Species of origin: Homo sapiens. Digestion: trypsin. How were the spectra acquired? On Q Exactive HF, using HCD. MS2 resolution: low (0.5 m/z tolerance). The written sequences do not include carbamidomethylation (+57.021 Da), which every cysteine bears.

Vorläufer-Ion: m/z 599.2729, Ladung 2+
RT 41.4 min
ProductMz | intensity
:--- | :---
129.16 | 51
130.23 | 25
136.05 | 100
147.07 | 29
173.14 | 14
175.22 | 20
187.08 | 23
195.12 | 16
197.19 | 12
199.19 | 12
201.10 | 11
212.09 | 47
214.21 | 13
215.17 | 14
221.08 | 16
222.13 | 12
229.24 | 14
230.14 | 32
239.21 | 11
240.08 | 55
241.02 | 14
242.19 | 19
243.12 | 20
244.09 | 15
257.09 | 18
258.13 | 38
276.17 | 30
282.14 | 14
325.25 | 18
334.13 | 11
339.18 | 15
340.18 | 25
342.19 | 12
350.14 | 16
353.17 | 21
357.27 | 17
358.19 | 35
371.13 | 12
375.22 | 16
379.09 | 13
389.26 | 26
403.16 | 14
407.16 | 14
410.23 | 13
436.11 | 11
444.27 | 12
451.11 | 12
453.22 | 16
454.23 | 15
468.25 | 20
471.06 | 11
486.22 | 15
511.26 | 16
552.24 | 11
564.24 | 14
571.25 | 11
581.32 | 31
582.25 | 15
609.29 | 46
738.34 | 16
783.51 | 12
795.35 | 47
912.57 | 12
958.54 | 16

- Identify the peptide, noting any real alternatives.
  [-17.0265]-QQYGEGYIEK (0.99)

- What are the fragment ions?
  136.05 -> immonium Y | 240.08 -> b2 | 129.16 -> y1-H2O | 795.35 -> y7 | 212.09 -> a2 | 609.29 -> y5 | 258.13 -> y2-H2O | 276.17 -> y2 | 147.07 -> y1 | 389.26 -> y3 | 738.34 -> y6 | 958.54 -> y8 | 375.22 -> a3 | 403.16 -> b3 | 571.25 -> b5-H2O | 552.24 -> y4